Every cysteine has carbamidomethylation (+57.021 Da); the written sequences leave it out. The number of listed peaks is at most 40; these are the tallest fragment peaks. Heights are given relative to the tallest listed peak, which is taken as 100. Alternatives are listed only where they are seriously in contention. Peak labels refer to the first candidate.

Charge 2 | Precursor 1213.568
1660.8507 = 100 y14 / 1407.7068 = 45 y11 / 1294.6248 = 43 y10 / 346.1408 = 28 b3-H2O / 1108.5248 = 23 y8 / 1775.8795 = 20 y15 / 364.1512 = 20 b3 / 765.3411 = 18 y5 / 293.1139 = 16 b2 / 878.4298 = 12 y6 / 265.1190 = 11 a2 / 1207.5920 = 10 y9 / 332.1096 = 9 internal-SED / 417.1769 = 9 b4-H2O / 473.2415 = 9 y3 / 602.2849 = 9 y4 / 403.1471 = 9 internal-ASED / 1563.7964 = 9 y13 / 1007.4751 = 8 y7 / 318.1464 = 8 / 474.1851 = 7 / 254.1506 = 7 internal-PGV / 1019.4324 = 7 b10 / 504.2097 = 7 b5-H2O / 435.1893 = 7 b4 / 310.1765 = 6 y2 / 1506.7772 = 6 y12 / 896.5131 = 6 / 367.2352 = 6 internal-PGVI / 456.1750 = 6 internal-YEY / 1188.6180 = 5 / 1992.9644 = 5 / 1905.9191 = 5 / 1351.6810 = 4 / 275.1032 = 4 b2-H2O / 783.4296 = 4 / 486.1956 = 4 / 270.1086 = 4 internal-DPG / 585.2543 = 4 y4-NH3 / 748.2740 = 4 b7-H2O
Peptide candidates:
  EYAASEDPGVISVTEIYEYYK: confident
Modified residues: none | Formula: C111H160N22O39 | Monoisotopic mass: 2425.1213 Da | Intensity explained: 91% | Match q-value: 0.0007 | Residues the ladder does not order: E1-Y2, S5-E6, Y20-K21

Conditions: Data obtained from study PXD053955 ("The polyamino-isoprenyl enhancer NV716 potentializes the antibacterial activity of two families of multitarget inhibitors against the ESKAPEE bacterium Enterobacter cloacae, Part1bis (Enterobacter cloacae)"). Biological source: Enterobacter cloacae. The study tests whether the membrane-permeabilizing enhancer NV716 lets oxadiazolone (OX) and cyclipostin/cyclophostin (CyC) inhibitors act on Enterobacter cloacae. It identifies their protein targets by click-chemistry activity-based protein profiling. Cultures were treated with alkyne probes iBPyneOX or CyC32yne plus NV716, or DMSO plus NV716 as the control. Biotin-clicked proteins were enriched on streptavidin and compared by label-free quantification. Sample conditions: strain: ATCC 23355; material: cell lysate; extract: streptavidin enrichment of click-labelled proteins. Digestion of the proteins employed trypsin. Spectrometer: Q Exactive Plus. These are deconvoluted peaks, so an ion of higher charge, the precursor included, can appear at its 1+ m/z.